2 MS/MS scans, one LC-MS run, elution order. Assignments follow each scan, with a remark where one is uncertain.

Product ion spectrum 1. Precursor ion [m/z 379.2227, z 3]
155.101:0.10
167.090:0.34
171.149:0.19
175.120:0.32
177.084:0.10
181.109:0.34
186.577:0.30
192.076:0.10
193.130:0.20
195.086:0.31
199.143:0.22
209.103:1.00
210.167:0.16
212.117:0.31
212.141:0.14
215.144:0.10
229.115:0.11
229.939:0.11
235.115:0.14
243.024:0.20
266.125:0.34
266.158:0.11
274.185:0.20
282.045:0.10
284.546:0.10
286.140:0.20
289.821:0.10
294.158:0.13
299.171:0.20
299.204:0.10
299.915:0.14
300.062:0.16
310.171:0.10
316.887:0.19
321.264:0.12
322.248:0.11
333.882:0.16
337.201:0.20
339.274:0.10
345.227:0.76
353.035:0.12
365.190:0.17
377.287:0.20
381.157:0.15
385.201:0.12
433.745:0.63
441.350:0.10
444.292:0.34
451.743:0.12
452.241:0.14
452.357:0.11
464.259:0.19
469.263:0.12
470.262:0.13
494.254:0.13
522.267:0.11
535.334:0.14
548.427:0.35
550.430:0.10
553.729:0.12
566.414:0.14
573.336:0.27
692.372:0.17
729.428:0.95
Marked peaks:
* 729.428 = y7
* 345.227 = y3
* 433.745 = y8²⁺
* 444.292 = y4
* 266.125 = int(AHG)
* 175.120 = y1
* 573.336 = y5
* 199.143 = b2
* 274.185 = y2
* 286.140 = int(GVE)
* 171.149 = a2
* 464.259 = b5
* 692.372 = b7
* 365.190 = int(VAHG)
* 294.158 = int(HGV)
* 385.201 = int(GVEV)
* 469.263 = y9²⁺
Rank 1: VVAHGVEVAVR, firm
Matched intensity: 39%
Neutral mass: 1134.646 Da
Residues whose order the peaks leave open: none

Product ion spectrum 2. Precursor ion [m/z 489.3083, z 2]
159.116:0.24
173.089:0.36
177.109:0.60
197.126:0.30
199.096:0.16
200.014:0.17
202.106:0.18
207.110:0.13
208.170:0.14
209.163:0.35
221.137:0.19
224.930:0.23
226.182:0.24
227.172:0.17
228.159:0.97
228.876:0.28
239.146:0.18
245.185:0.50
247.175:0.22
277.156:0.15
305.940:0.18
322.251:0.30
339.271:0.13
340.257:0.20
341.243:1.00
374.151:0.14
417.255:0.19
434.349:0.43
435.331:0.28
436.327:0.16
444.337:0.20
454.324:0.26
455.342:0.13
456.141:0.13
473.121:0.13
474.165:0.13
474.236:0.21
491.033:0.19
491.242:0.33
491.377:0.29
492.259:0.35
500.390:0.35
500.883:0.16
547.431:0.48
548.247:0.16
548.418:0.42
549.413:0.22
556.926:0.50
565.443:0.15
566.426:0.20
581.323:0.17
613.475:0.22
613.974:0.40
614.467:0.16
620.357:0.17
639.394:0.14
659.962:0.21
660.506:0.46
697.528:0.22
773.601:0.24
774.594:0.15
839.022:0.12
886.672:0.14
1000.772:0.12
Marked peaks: none made
Rank 1: none found
Neutral mass: 976.602 Da

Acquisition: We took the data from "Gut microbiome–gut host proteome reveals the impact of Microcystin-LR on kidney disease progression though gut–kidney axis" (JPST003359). Experimental condition: treatment: no microcystin-LR. Digestion enzyme: trypsin.